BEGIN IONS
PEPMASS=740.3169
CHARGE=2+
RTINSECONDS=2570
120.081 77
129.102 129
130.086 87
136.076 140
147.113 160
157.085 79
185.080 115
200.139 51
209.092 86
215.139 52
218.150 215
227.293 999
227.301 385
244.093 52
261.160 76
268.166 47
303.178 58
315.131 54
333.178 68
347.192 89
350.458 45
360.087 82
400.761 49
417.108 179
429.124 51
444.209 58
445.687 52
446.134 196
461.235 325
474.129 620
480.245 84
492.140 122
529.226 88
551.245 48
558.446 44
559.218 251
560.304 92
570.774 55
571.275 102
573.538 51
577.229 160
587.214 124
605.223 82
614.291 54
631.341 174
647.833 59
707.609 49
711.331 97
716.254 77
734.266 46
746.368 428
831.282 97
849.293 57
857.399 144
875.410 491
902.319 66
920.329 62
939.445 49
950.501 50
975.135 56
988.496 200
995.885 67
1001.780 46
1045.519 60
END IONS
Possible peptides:
1. EPC(+47.98)GGLEDAVNEAK [90%]
Mods: trioxidation on C3
Molecular formula: C58H94N16O27S
Monoisotopic mass: 1478.6195 Da
Precursor mass error: -0.2 ppm
Intensity explained: 56%
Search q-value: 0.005
From protein: Collagen alpha-1(VI) chain (COL6A1, P12109)
Organism: Homo sapiens
What each peak is: b5-H2O+ at 474.129, y8+ at 875.410, y7+ at 746.368, y4+ at 461.235, y2+ at 218.150, y9+ at 988.496, b4-H2O+ at 417.108, y6+ at 631.341, y1+ at 147.113, a6+ at 577.229, y8-H2O+ at 857.399, y1-H2O+ at 129.102, b6-H2O+ at 587.214, b5+ at 492.140, b8-H2O+ at 831.282, y5+ at 560.304, y3+ at 347.192, y1-NH3+ at 130.086, b2-H2O+ at 209.092, b6+ at 605.223, b3-H2O+ at 360.087, b7-H2O+ at 716.254, b9-H2O+ at 902.319, b9+ at 920.329, y10+ at 1045.519, y4-NH3+ at 444.209, b8+ at 849.293, internal NEA at 315.131, internal NE at 244.093, y2-H2O+ at 200.139, b7+ at 734.266

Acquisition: The sample material stems from Homo sapiens. Digested with trypsin. Fragmentation: HCD; instrument: Orbitrap Exploris 480.